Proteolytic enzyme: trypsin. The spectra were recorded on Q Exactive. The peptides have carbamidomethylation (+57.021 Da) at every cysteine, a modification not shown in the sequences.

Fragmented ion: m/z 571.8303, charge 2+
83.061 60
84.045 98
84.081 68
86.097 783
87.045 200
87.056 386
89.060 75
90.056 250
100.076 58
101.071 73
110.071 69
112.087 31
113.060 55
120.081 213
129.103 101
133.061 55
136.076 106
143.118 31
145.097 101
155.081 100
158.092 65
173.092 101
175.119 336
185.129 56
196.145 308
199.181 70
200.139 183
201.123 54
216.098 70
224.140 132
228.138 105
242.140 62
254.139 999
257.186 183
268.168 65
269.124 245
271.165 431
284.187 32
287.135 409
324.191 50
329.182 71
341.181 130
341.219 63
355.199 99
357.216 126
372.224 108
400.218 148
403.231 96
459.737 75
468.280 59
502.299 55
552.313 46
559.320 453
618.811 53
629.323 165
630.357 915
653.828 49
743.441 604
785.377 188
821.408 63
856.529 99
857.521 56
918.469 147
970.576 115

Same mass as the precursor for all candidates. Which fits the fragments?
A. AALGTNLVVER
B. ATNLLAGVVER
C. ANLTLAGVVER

ATNLLAGVVER, listed as B.

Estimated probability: 0.99
Assignments: y1 +R at 175.119 | y3 +VE at 403.231 | y4 +V at 502.299 | y5 +G at 559.320 | y6 +A at 630.357 | y7 +L at 743.441 | y7(2+) at 372.224 | y8 +L at 856.529 | y9 +N at 970.576 | b2 +AT at 173.092 | b3 +N at 287.135 | b4 +L at 400.218 | y1-17 at 158.092 | b2-18 at 155.081 | b3-18 at 269.124 | a2 at 145.097 | int(LA) at 185.129 | int(TN) at 216.098 | int(TNL) at 329.182 | int(NLL) at 341.219 | imm(E-18) at 84.045 | imm(L/I) at 86.097 | imm(N) at 87.056 | imm(R-17) at 112.087